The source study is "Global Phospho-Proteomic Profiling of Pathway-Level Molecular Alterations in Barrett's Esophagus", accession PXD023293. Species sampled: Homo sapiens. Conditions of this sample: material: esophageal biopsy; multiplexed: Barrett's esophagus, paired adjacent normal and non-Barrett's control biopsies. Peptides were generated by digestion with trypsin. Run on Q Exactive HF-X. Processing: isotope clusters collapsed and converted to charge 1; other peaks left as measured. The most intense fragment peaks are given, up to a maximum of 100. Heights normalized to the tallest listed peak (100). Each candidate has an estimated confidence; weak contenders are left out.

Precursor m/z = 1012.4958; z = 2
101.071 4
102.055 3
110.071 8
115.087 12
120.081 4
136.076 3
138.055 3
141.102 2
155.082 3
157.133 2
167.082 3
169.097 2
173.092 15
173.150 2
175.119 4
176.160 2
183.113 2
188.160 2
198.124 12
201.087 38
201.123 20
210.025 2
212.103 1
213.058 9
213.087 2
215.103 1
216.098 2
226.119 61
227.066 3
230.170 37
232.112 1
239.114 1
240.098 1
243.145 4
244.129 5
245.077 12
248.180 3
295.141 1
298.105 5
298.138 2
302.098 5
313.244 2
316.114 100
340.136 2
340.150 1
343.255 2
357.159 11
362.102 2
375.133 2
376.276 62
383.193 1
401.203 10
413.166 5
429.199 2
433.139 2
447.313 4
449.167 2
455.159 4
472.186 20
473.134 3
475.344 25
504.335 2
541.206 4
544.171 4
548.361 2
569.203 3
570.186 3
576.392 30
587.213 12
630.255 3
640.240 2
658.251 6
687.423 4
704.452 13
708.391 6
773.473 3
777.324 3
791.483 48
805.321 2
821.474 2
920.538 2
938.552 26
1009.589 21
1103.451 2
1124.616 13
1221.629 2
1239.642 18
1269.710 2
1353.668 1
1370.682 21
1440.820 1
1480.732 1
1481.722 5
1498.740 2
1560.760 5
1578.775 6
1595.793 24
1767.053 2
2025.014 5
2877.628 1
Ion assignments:
y1 +K[+229.1629] 376.28
y2 +V 475.34
y3 +T 576.39
y4 +Q 704.45
y5 +S 791.48
y6 +F 938.55
y7 +A 1009.59
y8 +D 1124.62
y9 +D 1239.64
y10 +M 1370.68
y11 +Q 1498.74
y12 +P 1595.79
b2 +AE 201.09
b3 +D 316.11
b4 +I 429.20
y4-NH3 687.42
y5-H2O 773.47
y6-H2O 920.54
y9-H2O 1221.63
y10-NH3 1353.67
y11-H2O 1480.73
y11-NH3 1481.72
y12-NH3 1578.78
b3-H2O 298.11
a2 173.09
a4 401.20
internal-TV-H2O 183.11
internal-PQ-CO 198.12
internal-TV 201.12
internal-SQ 216.10
internal-PQ 226.12
internal-ED-H2O 227.07
internal-ED 245.08
internal-DDA 302.10
internal-PQM 357.16
internal-MDD 362.10
internal-QMD 375.13
internal-MDDA 433.14
internal-DDAF 449.17
internal-PQMD 472.19
internal-PQMDD 587.21
internal-PQMDDA 658.25
immonium Q 101.07
immonium E 102.06
immonium F 120.08
cleaved tag 230.17
Leading candidate: AEDIPQMDDAFSQTVK[+229.1629], probability 99%
Molecular formula: C84[13C]4H139N20[15N]O31S; Calculated monoisotopic mass: 2022.9771 Da; Precursor mass error: -0.0 ppm; Explained intensity: 82%; Bonds covered: 14 of 15; Protein's organism: Homo sapiens; Order not shown by the fragments: A1-E2